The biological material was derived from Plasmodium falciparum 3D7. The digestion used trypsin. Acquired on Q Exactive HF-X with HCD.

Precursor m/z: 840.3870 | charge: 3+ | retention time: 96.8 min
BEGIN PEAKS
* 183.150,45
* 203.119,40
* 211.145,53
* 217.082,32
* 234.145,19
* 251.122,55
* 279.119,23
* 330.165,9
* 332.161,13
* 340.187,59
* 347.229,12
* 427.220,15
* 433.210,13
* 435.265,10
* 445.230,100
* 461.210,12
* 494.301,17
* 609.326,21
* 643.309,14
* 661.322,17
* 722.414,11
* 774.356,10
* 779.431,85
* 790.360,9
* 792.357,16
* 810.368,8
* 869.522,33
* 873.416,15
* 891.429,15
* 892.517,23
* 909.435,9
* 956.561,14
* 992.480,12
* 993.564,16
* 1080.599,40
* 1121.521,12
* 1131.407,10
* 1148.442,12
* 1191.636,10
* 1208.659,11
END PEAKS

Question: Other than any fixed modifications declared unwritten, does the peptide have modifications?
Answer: The answer is no.

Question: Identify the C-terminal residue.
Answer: It is lysine (K).

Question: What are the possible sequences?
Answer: FMYDTFDNNYQSTIGIDFLSK (99%)

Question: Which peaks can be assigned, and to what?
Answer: {"y(2)": 234.15, "a(2)": 251.12, "b(2)": 279.12, "y(3)": 347.23, "int GIDF": 433.21, "y(4)": 494.30, "y(5)": 609.33, "y(6)": 722.41, "y(7)": 779.43, "y(8)": 892.52, "y(9)": 993.56, "y(10)": 1080.60, "b(9)-NH3": 1131.41, "b(9)": 1148.44, "y(11)-NH3": 1191.64, "y(11)": 1208.66}

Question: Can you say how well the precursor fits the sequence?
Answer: The computed m/z is 840.3860; the error is therefore +1.2 ppm.